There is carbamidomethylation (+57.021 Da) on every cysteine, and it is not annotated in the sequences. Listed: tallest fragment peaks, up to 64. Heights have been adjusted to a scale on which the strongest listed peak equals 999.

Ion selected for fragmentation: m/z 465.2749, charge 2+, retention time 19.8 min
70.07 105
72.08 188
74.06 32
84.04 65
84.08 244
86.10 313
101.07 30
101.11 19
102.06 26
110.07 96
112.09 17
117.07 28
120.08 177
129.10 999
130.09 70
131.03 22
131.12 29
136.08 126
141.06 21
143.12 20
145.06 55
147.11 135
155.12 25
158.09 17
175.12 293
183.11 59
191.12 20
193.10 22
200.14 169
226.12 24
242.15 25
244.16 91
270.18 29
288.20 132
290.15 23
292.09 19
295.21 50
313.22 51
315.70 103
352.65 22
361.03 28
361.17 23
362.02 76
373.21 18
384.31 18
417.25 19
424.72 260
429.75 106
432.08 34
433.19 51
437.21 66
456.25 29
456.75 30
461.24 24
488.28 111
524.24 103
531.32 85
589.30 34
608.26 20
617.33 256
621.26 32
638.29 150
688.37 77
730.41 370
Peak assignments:
ion	m/z
y1 +R	175.12
y2 +I	288.20
y3 +E	417.25
y4 +A	488.28
y5 +E	617.33
y6 +L	730.41
y7^2 +K	429.75
b2 +AK	200.14
b3 +L	313.22
y1-NH3	158.09
b2-NH3	183.11
b3-H2O	295.21
p-NH3^2	456.75
imm E-H2O	84.04
imm K-NH3	84.08
imm L/I	86.10
imm K	101.11
imm E	102.06
imm R-NH3	112.09
Suggested sequence: AKLEAEIR [very high]
Monoisotopic mass: 928.5342 Da
Precursor error: +1.1 ppm
Intensity explained: 39%
Bond coverage: 7 of 7
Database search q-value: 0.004
Stretches of unproven order: none
Probably mixed in: SGM[+15.9949]NSFDR/2 at m/z 465.19, with b2 145.06, y2 290.15, b3 292.09, y3 437.21, y4 524.24, y5 638.29

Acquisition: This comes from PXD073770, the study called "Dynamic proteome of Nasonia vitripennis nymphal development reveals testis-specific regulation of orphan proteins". Biological source: Nasonia vitripennis. The enzyme used for digestion was trypsin. Spectrometer: Q Exactive HF.